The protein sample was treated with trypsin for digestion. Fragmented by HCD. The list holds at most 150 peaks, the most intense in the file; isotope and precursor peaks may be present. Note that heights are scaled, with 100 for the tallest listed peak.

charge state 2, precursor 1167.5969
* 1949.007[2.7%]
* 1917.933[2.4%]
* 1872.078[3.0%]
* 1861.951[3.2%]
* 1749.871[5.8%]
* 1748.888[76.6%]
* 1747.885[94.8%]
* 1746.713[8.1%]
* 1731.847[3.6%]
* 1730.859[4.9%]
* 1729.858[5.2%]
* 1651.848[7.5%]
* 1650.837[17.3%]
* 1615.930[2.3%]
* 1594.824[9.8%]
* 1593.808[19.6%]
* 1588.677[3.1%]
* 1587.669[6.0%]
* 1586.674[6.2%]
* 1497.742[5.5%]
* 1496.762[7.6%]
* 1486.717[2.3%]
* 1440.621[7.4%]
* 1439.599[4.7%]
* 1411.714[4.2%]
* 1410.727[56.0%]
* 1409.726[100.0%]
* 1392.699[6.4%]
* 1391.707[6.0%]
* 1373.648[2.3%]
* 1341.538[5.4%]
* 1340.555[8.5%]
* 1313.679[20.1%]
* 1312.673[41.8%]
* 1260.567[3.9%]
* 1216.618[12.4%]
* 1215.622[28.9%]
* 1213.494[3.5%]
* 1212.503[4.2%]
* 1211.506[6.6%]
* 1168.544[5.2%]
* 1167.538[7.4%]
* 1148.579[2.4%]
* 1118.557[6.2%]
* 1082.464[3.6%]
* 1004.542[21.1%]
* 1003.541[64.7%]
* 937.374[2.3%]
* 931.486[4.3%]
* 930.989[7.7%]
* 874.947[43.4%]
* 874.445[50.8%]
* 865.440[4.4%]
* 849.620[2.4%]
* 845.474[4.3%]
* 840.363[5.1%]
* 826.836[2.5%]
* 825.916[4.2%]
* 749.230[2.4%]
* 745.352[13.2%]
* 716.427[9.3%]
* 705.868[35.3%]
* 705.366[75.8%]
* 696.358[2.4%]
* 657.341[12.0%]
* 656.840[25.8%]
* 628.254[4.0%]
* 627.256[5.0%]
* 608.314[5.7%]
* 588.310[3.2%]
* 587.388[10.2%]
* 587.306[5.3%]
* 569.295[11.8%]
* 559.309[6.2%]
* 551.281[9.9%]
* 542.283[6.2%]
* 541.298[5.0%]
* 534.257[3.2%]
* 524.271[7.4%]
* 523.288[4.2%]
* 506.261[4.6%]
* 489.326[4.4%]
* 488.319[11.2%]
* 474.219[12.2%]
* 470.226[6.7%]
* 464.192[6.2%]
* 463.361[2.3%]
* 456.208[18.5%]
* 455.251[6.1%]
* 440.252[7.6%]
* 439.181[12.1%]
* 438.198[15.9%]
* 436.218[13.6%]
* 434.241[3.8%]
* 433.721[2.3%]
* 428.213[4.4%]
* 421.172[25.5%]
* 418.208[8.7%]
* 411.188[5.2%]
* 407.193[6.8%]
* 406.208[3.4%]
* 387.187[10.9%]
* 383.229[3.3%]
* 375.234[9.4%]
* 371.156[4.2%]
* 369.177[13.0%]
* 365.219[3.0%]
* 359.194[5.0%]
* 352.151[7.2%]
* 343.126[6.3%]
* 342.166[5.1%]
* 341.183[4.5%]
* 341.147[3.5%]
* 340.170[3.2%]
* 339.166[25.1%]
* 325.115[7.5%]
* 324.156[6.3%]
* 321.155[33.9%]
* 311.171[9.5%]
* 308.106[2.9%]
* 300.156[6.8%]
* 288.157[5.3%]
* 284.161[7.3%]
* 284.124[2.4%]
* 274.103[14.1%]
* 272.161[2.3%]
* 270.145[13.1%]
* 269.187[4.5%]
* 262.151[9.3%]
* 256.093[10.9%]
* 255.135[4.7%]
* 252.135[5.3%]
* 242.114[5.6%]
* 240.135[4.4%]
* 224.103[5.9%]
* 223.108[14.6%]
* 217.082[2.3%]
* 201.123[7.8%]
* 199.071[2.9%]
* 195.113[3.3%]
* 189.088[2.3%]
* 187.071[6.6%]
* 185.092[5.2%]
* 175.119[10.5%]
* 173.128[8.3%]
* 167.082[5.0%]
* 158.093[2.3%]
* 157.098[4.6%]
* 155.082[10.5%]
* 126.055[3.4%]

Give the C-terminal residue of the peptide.
R, that is, arginine.

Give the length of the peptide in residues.
The peptide has 23 residues.

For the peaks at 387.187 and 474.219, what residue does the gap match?
With a residue mass of 87.032, serine (S) matches the gap of 87.032.

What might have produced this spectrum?
GESLSLPGPSPPPDGTEQ[Deamidated]VIISR
Chance of being right: 99%

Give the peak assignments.
155.082 = int(PG) | 157.098 = int(PS-CO) | 158.093 = y1-NH3 | 167.082 = int(PS-H2O) | 173.128 = int(SL-CO) | 175.119 = y1 | 185.092 = int(PS) | 187.071 = b2 | 189.088 = int(ES-CO) | 195.113 = int(PP) | 199.071 = int(ES-H2O) | 201.123 = int(SL) | 217.082 = int(ES) | 224.103 = int(GPS-H2O) | 242.114 = int(GPS) | 252.135 = int(PGP) | 256.093 = b3-H2O | 262.151 = y2 | 270.145 = int(SLS-H2O) | 274.103 = b3 | 288.157 = int(SLS) | 339.166 = int(PGPS) | 340.170 = int(PGPS) iso1 | 359.194 = a4 | 365.219 = int(LPGP) | 369.177 = b4-H2O | 371.156 = int(PDGT) | 375.234 = y3 | 387.187 = b4 | 407.193 = int(PPPD) | 436.218 = int(PGPSP) | 456.208 = b5-H2O | 474.219 = b5 | 488.319 = y4 | 489.326 = y4 iso1 | 559.309 = a6 | 569.295 = b6-H2O | 587.306 = b6 | 587.388 = y5 | 588.310 = b6 iso1 | 608.314 = y11²⁺ | 656.840 = y12²⁺ | 657.341 = y12²⁺ iso1 | 696.358 = y13-H2O²⁺ | 705.366 = y13²⁺ | 705.868 = y13²⁺ iso1 | 716.427 = y6 | 825.916 = y16²⁺ | 845.474 = y7 | 865.440 = y17-H2O²⁺ | 874.445 = y17²⁺ | 874.947 = y17²⁺ iso1 | 930.989 = y18²⁺ | 931.486 = y18²⁺ iso1 | 1003.541 = y9 | 1004.542 = y9 iso1 | 1215.622 = y11 | 1216.618 = y11 iso1 | 1312.673 = y12 | 1313.679 = y12 iso1 | 1391.707 = y13-H2O | 1392.699 = y13-NH3 | 1409.726 = y13 | 1410.727 = y13 iso1 | 1496.762 = y14 | 1593.808 = y15 | 1594.824 = y15 iso1 | 1650.837 = y16 | 1651.848 = y16 iso1 | 1747.885 = y17 | 1748.888 = y17 iso1

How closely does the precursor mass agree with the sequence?
Calculation gives m/z 1167.5948, hence an error of +1.8 ppm.

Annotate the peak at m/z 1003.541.
m/z 1003.541 = y9; the last 9 residues (GTEQVIISR), charge 1+.

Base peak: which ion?
The ion y13 accounts for m/z 1409.726: the last 13 residues (PPPDGTEQVIISR), charge 1+.